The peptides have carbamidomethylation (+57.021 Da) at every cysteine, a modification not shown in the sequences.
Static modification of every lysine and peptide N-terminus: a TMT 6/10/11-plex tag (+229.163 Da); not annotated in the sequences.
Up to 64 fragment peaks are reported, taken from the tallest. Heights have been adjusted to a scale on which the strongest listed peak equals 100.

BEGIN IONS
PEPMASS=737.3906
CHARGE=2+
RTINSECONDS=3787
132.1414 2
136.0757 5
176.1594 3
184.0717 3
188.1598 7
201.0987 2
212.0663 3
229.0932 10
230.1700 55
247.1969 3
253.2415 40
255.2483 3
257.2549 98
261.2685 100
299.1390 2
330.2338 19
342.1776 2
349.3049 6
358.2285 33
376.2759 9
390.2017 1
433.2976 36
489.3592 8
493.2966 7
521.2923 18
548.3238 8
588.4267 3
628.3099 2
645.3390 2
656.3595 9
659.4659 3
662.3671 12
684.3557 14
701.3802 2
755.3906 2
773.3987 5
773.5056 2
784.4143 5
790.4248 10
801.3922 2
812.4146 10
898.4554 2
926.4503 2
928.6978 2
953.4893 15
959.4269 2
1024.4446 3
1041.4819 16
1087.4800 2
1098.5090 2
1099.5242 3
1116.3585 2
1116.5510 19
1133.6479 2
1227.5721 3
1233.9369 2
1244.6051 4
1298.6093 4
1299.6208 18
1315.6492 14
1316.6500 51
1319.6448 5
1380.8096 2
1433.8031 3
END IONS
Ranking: {"QYYQNDGK": "high, 99%"}
Chemical formula: C60[13C]8H102N14[15N]2O20; Error: +0.1 ppm; Cleavages seen: 7 of 7; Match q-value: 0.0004; Observed mass: 1472.767 Da; Residues the ladder does not order: none
Fragment annotation: immonium Y at 136.0757; intact tag at 230.1700; a1+ at 330.2338; b1+ at 358.2285; y1+ at 376.2759; y2+ at 433.2976; a2+ at 493.2966; b2+ at 521.2923; y3+ at 548.3238; y4-NH3+ at 645.3390; a3+ at 656.3595; y4+ at 662.3671; b3+ at 684.3557; y5-NH3+ at 773.3987; a4+ at 784.4143; y5+ at 790.4248; b4+ at 812.4146; b5+ at 926.4503; y6+ at 953.4893; b6+ at 1041.4819; b7+ at 1098.5090; y7-NH3+ at 1099.5242; y7+ at 1116.5510

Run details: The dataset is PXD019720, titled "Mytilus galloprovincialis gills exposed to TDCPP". Sample origin: Mytilus galloprovincialis. Recorded for this sample: run type: fraction series; material: gills; mixed conditions: control, solvent control (acetone) and TDCPP 10 µg/L at 7 and 28 days; extract: high pH reversed-phase peptide fraction; fraction: fraction 3. Protease for the digest: trypsin. Which instrument? LTQ Orbitrap Elite.